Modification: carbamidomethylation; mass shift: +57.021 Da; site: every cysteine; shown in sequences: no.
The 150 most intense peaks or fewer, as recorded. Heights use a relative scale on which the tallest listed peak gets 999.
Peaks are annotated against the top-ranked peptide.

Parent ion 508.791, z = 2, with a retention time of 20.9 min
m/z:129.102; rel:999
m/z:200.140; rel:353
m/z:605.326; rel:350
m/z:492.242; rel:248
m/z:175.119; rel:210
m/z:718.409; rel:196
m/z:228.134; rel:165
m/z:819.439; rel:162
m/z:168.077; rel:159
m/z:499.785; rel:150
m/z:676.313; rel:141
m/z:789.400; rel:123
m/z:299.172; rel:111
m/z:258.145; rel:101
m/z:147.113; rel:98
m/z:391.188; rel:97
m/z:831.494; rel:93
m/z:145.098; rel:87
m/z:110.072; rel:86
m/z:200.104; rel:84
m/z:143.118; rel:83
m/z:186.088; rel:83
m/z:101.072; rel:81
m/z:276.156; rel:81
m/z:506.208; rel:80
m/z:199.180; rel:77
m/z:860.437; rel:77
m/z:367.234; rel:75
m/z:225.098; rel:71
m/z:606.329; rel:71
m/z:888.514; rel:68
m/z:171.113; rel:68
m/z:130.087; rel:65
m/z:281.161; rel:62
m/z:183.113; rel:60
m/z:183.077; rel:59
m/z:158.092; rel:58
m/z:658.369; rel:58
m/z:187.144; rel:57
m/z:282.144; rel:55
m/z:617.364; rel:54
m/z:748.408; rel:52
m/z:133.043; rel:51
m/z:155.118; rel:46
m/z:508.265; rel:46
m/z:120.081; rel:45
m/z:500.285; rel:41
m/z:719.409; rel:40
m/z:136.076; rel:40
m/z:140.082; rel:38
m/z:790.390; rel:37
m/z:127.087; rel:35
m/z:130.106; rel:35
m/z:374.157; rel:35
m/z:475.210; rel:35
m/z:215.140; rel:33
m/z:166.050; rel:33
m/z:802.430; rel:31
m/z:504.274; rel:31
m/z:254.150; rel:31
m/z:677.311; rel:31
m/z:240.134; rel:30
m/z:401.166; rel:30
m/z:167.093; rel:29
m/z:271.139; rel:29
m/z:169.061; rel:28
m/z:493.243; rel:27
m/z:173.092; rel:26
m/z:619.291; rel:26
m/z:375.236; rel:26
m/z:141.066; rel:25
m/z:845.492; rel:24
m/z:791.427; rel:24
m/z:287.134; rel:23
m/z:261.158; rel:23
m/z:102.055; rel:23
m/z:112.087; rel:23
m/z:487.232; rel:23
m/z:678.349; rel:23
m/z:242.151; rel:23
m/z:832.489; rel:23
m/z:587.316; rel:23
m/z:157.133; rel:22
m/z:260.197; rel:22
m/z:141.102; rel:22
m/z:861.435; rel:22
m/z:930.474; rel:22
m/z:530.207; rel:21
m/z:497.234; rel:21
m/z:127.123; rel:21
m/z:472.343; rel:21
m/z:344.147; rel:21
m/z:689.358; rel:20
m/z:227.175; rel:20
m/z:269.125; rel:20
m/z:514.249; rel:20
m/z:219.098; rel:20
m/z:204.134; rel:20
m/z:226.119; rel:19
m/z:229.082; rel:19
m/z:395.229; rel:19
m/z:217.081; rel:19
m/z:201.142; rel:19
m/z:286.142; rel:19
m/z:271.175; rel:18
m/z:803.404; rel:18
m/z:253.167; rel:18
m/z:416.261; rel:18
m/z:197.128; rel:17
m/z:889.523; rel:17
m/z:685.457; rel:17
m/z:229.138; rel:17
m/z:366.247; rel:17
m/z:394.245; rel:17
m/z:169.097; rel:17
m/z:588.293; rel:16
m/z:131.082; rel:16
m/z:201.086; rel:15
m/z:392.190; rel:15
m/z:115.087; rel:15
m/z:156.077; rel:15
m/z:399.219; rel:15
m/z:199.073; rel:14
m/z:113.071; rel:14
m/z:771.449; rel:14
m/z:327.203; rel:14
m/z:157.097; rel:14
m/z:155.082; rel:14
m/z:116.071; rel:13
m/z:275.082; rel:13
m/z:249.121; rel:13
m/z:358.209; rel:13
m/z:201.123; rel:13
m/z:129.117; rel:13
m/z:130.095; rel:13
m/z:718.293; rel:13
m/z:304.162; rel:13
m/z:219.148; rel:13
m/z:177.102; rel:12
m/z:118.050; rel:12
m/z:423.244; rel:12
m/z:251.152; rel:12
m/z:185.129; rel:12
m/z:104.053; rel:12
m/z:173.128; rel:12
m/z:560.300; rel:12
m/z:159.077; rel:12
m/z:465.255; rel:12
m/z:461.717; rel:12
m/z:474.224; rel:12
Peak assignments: 175.119: y1 +R, 304.162: y2 +E, 492.242: y4 +TS, 605.326: y5 +I, 718.409: y6 +I, 831.494: y7 +L, 888.514: y8 +G, 186.088: b2 +QG, 299.172: b3 +L, 287.134: y2-NH3, 475.210: y4-NH3, 587.316: y5-H2O, 168.077: b2-H2O, 169.061: b2-NH3, 281.161: b3-H2O, 282.144: b3-NH3, 394.245: b4-H2O, 395.229: b4-NH3, 101.072: a1, 158.092: a2, 271.175: a3, 499.785: prec-H2O^2, 102.055: E immonium, 112.087: R-NH3 immonium, 493.243: y4 M+1, 500.285: prec-H2O^2 M+1, 606.329: y5 M+1, 719.409: y6 M+1, 889.523: y8 M+1
Proposed peptide: QGLIITSER
Match confidence: 99%
Close rivals: none found
Modifications: none; Elemental formula: C43H77N13O15; Theoretical neutral mass: 1015.5662 Da; Matched intensity: 30%; Cleavages seen: 7 of 8; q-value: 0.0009; Protein: non-specific protein-tyrosine kinase (A1356_20920, A0A291ILT5); Residues: 14-22; Residues the ladder does not order: T6-S7
Further peaks fit a co-eluting peptide: AQAMIESLR [z=2] - 200.104: b2, 271.139: b3, 375.236: y3, 617.364: y5, 748.408: y6, 819.439: y7

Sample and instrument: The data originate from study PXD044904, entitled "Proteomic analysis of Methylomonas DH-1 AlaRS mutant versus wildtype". Sample organism: Methylomonas sp. Cell lysate proteins (100 µg) in TEAB reduced with DTT, alkylated with IAA, trypsin-digested, desalted on Oasis HLB; nanoLC on PepMap C18 50 cm, 130 min gradient; Q Exactive Plus positive mode, data-dependent top 12. Conditions of this sample: strain: DH-1; material: cells; medium: nitrate mineral salts medium with 20% methane. The digestion used trypsin. Acquired on Q Exactive Plus with HCD.